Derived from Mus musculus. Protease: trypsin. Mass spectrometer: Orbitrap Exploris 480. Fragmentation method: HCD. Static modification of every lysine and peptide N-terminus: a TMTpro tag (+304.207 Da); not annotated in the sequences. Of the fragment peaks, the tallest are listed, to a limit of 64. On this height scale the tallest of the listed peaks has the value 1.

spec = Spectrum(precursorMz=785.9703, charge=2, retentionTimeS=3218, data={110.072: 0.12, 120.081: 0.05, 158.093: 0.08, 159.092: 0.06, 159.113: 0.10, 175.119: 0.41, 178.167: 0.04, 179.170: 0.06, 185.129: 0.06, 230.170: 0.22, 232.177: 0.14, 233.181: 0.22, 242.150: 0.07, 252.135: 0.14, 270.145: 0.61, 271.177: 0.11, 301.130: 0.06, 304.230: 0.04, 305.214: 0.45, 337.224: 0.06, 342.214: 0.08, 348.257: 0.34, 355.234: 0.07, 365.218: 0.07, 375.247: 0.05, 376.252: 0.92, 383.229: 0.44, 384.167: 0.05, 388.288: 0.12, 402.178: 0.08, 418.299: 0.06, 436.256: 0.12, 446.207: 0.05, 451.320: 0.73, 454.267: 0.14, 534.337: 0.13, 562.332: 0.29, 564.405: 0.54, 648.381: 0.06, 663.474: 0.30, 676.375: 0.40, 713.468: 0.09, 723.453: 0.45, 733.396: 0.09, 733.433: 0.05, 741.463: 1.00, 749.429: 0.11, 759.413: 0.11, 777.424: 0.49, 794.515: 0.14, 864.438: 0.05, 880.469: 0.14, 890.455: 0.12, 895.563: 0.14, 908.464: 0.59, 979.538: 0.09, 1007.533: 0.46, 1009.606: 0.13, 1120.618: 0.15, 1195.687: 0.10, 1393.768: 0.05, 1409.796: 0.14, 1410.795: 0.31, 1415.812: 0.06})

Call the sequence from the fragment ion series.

For precursor m/z 785.9703 and charge 2+: neutral mass 1569.926 Da.

The y ions, taken from the C-terminus, build up from water plus a proton (19.018):
y1 451.320: +432.302 = K(+304.21)
y2 564.405: +113.085 = L/I
y3 663.474: +99.069 = V
y4 794.515: +131.041 = M
y5 895.563: +101.048 = T
y6 1009.606: +114.043 = N
y7 1195.687: +186.081 = W
MH+ exceeds the last y ion by 375.25, corresponding to A with the terminal +304.21

The b ladder begins at 1.007 (a proton) and is read from the N-terminus:
b1 376.252: +375.245 = A with the terminal +304.21
b2 562.332: +186.080 = W
b3 676.375: +114.043 = N
b4 777.424: +101.049 = T
b5 908.464: +131.040 = M
b6 1007.533: +99.069 = V
b7 1120.618: +113.085 = L/I
Step from the final b ion to the whole peptide (MH+ - H2O): 432.30 = K(+304.21)

The matched sequence, AWNTMVLK, has a theoretical mass of 1569.920 Da. The mass differences alone cannot distinguish L from I.

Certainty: 99%
Ions assigned:
159.092 → Imm-W
301.130 → internal-WN
305.214 → intact tag
348.257 → a1
376.252 → b1
384.167 → internal-WNT-18
402.178 → internal-WNT
446.207 → internal-NTMV
451.320 → y1
534.337 → a2
562.332 → b2
564.405 → y2
648.381 → a3
663.474 → y3
676.375 → b3
749.429 → a4
759.413 → b4-18
777.424 → b4
794.515 → y4
880.469 → a5
890.455 → b5-18
895.563 → y5
908.464 → b5
979.538 → a6
1007.533 → b6
1009.606 → y6
1120.618 → b7
1195.687 → y7